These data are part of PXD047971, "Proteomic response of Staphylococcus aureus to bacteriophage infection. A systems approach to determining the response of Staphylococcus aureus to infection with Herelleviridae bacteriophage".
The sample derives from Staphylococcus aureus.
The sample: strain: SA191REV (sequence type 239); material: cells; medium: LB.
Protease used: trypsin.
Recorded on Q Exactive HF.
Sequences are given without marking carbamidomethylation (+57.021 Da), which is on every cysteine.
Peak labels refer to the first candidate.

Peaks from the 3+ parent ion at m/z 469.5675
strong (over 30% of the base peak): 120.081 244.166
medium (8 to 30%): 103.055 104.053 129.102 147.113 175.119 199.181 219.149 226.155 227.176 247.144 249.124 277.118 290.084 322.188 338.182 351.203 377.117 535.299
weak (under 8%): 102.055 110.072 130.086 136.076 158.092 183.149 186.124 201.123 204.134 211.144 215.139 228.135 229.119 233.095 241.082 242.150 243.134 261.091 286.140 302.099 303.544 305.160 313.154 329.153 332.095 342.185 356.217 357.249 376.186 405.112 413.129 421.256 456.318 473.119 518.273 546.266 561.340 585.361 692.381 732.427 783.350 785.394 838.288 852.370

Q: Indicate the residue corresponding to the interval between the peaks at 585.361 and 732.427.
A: The match is phenylalanine (F): gap 147.066, residue mass 147.068.

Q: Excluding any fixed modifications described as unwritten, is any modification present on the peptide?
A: No, none to report.

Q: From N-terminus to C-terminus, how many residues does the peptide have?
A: It contains 12 residues.

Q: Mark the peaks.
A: 147.11 y1 +K, 244.17 y2 +P, 357.25 y3 +L, 456.32 y4 +V, 585.36 y5 +E, 732.43 y6 +F, 261.09 b2 +ME, 129.10 y1-H2O, 130.09 y1-NH3, 226.16 y2-H2O, 233.10 a2, 286.14 DGL internal, 302.10 EDG internal, 376.19 FEV internal, 102.06 imm(E), 104.05 imm(M), 120.08 imm(F)

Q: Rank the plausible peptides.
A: MEEDGLFEVLPK (confidence 0.99)